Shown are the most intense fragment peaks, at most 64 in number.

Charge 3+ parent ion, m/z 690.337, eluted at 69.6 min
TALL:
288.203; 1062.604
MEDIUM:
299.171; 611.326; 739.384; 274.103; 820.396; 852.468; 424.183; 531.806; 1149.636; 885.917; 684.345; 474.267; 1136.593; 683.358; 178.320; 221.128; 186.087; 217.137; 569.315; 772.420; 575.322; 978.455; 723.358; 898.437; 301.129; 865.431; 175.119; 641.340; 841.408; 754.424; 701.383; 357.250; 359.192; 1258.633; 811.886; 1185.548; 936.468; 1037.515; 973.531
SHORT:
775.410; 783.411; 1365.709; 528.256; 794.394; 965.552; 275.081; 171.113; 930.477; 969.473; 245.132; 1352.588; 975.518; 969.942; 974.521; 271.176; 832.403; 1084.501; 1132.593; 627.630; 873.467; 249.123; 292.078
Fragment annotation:
m/z 175.119: y1
m/z 288.203: y2
m/z 474.267: y4
m/z 611.326: y5
m/z 739.384: y6
m/z 852.468: y7
m/z 965.552: y8
m/z 1062.604: y9
m/z 531.806: y9++
m/z 1149.636: y10
m/z 575.322: y10++
m/z 1365.709: y12
m/z 683.358: y12++
m/z 820.396: y14++
m/z 885.917: y15++
m/z 978.455: y17++
m/z 171.113: b2
m/z 299.171: b3
m/z 811.886: y14-NH3++
m/z 969.942: y17-NH3++
m/z 271.176: a3
m/z 186.087: int. GQ
m/z 275.081: int. C(cam)N
m/z 292.078: int. MC(cam)
Candidates, best first:
1. IGQMC(cam)NSESPLLQHADLR (prob. 99%)
Calculated mass: 2067.9830 Da
Residues whose order the peaks leave open: C5-N6, S7-E8, A15-D16
Another precursor seems to contribute: TGDIPGPGDPGETTAENTPLK (3+, m/z 689.67): b3 274.103, y3 357.250, y6 701.383, y7 772.420, y8 873.467, y9 974.521

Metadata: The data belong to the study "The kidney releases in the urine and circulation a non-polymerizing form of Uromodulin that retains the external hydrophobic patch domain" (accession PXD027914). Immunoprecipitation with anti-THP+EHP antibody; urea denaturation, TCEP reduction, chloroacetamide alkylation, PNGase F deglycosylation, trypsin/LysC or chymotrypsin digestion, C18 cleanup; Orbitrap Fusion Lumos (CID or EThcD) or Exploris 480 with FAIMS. The sample: organism: Homo sapiens; method: Orbitrap Fusion Lumos, trypsin digest, EThcD. Protein digestion was performed with trypsin. For these spectra the fragmentation method was HCD.